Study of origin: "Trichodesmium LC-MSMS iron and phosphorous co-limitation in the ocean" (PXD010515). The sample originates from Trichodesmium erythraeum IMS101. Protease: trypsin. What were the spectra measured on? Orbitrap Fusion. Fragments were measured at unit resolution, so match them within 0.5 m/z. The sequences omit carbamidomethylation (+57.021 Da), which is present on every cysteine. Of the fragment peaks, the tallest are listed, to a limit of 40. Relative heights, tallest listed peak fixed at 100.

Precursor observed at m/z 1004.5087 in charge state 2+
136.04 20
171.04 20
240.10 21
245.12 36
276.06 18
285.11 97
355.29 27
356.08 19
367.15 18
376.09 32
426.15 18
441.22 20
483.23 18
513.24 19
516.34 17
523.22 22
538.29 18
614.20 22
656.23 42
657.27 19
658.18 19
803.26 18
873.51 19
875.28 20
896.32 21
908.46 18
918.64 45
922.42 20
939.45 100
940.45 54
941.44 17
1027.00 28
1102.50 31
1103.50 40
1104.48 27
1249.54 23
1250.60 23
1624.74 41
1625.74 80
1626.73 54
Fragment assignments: 656.23 y6, 939.45 y9 +PSV, 1102.50 y10 +Y, 1249.54 y11 +F, 1624.74 y14 +PFM, 171.04 b2 +GI, 285.11 b3 +N, 922.42 y9-NH3, 367.15 b4-NH3, 136.04 Imm-Y, 657.27 y6 M+1, 940.45 y9 M+1
Ranked matches:
* GINVPFMFYPSVPQNAAR | 0.90
Theoretical neutral mass: 2007.0037 Da
Precursor mass error: -0.4 ppm
Bond coverage: 7 of 17
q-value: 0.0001
Protein: 8-amino-7-oxononanoate synthase (Tery_1973, Q113V0)